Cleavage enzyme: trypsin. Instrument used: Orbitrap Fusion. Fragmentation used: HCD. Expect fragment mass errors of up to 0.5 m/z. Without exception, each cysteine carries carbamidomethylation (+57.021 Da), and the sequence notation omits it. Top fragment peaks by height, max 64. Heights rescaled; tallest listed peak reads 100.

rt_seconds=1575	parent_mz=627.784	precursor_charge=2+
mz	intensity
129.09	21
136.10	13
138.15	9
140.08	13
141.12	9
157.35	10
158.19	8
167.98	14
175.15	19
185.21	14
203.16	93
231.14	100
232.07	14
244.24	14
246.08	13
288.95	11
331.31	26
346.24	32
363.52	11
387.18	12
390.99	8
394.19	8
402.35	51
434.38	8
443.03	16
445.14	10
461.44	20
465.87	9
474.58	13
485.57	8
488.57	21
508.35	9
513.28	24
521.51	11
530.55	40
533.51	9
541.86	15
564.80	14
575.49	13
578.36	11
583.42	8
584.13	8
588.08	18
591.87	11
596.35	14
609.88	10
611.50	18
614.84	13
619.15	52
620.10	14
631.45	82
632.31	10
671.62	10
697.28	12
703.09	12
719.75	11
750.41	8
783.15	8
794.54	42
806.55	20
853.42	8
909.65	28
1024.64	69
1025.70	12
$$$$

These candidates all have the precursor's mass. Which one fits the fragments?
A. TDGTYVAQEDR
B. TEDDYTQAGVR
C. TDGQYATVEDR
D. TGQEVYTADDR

TEDDYTQAGVR (B).

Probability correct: 0.99
Peak identities: 175.15 (y1) | 331.31 (y3) | 402.35 (y4) | 530.55 (y5) | 631.45 (y6) | 794.54 (y7) | 909.65 (y8) | 1024.64 (y9) | 231.14 (b2) | 346.24 (b3) | 461.44 (b4) | 853.42 (b7) | 203.16 (a2) | 619.15 (precursor-H2O²⁺) | 136.10 (immonium Y) | 632.31 (y6 iso1) | 1025.70 (y9 iso1)